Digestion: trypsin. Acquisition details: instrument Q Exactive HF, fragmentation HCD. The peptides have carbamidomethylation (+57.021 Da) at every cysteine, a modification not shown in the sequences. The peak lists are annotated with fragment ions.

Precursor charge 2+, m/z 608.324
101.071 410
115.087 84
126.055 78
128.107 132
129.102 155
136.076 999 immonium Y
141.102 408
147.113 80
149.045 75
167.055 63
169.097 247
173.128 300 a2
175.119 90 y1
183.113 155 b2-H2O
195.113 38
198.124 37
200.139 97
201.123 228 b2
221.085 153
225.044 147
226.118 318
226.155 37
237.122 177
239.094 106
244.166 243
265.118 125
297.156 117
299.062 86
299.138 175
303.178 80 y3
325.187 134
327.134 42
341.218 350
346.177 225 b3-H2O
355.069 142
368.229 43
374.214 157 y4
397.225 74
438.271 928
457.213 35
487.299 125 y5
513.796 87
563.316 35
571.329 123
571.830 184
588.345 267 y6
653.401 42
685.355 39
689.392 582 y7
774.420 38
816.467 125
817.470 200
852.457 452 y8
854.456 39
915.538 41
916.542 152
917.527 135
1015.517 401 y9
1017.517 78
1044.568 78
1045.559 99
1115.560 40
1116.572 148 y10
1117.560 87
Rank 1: VTYYTTIAGAR - secure
Monoisotopic mass: 1214.6295 Da
Explained intensity: 38%
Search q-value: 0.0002